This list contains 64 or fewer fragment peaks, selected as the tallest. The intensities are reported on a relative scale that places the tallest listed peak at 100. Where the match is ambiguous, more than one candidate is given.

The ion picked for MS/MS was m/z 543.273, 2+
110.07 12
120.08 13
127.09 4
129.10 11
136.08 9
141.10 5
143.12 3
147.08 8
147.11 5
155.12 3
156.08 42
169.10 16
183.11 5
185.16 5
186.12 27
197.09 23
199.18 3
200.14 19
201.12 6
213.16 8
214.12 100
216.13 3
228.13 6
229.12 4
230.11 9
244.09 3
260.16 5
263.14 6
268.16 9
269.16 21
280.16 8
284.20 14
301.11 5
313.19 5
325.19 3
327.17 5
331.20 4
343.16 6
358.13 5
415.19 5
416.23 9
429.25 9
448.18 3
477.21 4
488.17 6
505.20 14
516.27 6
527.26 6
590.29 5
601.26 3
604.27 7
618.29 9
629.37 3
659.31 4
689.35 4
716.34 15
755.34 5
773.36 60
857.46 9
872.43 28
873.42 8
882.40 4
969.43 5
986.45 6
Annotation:
110.07  imm(H)
120.08  imm(F)
156.08  y1
186.12  a2
197.09  b2-NH3
214.12  b2
244.09  DQ internal
269.16  y2
301.11  GDQ internal
313.19  b3
358.13  GGDQ internal
416.23  y3
448.18  GDQF internal
527.26  y4-NH3
659.31  y5
716.34  y6
773.36  y7
872.43  y8
969.43  y9-NH3
Proposed peptide: VNVGGDQFIH
Confidence in the match: high
Alternative assignments: -
Modifications: none; Chemical formula: C48H72N14O15; Matched intensity: 56%; Bond coverage: 7 of 9; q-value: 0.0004; Species: Danio rerio; Peptide ends: one end was not made by the enzyme; Stretches of unproven order: V1-N2, D6-Q7

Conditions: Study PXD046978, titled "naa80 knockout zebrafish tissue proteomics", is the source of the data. Sample origin: Danio rerio. Recorded for this sample: material: gut; genotype: wild type. enzyme=trypsin. Which instrument and fragmentation? Orbitrap Exploris 480 and HCD.